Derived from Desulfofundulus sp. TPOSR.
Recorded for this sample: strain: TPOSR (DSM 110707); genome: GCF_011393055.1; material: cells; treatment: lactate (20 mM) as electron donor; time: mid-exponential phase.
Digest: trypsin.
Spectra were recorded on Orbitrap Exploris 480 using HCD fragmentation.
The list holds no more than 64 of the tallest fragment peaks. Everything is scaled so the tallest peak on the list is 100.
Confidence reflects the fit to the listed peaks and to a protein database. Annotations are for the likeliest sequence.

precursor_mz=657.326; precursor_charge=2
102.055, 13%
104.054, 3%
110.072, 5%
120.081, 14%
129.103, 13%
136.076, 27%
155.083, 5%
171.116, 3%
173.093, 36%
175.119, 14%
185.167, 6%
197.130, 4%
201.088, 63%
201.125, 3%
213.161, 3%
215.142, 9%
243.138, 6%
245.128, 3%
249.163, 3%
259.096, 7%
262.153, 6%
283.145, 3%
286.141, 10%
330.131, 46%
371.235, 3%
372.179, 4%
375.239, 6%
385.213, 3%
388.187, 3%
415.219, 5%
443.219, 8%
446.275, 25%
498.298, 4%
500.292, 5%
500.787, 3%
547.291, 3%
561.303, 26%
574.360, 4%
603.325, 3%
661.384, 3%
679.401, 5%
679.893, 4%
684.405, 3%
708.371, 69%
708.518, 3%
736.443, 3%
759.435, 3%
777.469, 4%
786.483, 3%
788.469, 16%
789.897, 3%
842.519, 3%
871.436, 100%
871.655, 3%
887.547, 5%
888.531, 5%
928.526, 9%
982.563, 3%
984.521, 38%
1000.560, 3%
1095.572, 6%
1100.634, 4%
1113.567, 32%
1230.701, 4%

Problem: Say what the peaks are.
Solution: 102.055 [imm E] | 120.081 [imm F] | 136.076 [imm Y] | 173.093 [a(2)] | 175.119 [y(1)] | 201.088 [b(2)] | 201.125 [internal-LS] | 245.128 [y(2)-17] | 259.096 [internal-EE] | 262.153 [y(2)] | 330.131 [b(3)] | 372.179 [internal-EEL] | 375.239 [y(3)] | 415.219 [a(4)] | 443.219 [b(4)] | 446.275 [y(4)] | 561.303 [y(5)] | 708.371 [y(6)] | 871.436 [y(7)] | 984.521 [y(8)] | 1113.567 [y(9)]

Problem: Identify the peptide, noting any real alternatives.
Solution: AEELYFDALSR [99%]